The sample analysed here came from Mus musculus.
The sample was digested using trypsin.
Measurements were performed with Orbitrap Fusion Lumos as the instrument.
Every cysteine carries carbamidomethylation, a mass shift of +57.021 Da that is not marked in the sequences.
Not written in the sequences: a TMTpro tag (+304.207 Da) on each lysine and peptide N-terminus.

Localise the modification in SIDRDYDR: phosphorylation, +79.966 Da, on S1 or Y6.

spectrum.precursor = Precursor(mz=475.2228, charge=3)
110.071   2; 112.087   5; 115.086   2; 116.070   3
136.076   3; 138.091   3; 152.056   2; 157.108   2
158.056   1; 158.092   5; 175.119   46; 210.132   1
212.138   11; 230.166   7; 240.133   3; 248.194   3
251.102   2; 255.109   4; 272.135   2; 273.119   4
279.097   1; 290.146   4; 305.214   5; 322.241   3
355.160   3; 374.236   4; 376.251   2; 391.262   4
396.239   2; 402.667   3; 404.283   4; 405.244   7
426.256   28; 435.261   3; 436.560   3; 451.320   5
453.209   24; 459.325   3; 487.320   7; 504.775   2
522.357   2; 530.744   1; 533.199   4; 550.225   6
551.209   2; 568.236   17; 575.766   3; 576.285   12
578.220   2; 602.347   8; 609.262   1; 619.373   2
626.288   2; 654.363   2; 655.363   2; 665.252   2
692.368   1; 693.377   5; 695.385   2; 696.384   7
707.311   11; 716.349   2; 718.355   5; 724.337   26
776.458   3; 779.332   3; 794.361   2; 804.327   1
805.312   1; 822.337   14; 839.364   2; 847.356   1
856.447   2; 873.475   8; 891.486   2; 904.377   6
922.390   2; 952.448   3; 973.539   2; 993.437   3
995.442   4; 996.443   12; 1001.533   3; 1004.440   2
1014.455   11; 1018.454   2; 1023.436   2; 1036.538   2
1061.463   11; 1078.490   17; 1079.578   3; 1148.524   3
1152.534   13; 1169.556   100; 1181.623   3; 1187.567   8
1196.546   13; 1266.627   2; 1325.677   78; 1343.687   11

It is S1, and not Y6, that fits y3 at 453.209, y4 at 568.236 and y5 at 724.337. The peptide is S[+79.9663]IDRDYDR; the site is S1.

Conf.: 99%
Assignments: 112.087 is imm(R-NH3), 136.076 is imm(Y), 157.108 is y1-H2O, 158.092 is y1-NH3, 175.119 is y1, 272.135 is y2-H2O, 273.119 is y2-NH3, 290.146 is y2, 305.214 is whole tag, 453.209 is y3, 487.320 is b2-H3PO4, 550.225 is y4-H2O, 551.209 is y4-NH3, 568.236 is y4, 576.285 is b7-H3PO4^2+, 602.347 is b3-H3PO4, 707.311 is y5-NH3, 724.337 is y5, 822.337 is y6-NH3, 839.364 is y6, 873.475 is b5-H3PO4, 952.448 is y7, 1036.538 is b6-H3PO4